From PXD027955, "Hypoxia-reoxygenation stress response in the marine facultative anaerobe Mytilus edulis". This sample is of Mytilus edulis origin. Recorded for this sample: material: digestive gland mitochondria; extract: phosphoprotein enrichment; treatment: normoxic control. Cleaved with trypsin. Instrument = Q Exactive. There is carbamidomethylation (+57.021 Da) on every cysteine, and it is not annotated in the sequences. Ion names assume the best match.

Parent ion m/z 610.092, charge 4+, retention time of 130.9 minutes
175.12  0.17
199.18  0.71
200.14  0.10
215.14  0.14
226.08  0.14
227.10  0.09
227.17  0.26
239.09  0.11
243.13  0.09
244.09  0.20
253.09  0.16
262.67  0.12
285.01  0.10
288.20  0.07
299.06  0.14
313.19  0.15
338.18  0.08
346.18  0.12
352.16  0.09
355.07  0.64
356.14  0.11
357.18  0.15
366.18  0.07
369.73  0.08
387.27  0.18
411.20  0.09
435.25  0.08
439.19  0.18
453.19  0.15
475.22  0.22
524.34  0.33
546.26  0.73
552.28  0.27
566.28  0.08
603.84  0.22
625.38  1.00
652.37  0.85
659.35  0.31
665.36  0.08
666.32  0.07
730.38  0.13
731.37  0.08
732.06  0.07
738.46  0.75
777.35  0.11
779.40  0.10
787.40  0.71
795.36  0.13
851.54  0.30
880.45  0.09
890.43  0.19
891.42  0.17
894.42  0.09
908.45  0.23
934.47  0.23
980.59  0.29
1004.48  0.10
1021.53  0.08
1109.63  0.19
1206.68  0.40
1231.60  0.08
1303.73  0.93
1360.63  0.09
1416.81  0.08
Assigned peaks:
y_1 +R	175.12
y_2 +L	288.20
y_3 +V	387.27
y_4^2+ +H	262.67
y_5 +T	625.38
y_5^2+	313.19
y_6 +I	738.46
y_6^2+	369.73
y_7 +I	851.54
y_8 +E	980.59
y_9 +E	1109.63
y_10 +P	1206.68
y_10^2+	603.84
y_11 +P	1303.73
y_11^2+	652.37
y_11^3+	435.25
y_12 +L	1416.81
b_2 +LL	227.17
b_9	1021.53
a_2	199.18
internal IT	215.14
internal EN-H2O	226.08
internal PE	227.10
internal LE	243.13
internal EN	244.09
internal DH	253.09
internal THV	338.18
internal VDH	352.16
internal PEE	356.14
internal LEN	357.18
internal DHL	366.18
internal SVDH	439.19
internal PPEE	453.19
internal PPEEI	566.28
Best match: LLENLSVDHLPPEEIITHVLR
Assignment confidence: 0.99
Chemical formula: C110H181N29O33
Monoisotopic mass: 2436.3377 Da
Bonds covered: 13 of 20
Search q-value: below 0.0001
Protein: HNRNPUL1 (MEDL_64913, A0A8S3V861)
Observed mass: 2436.339 Da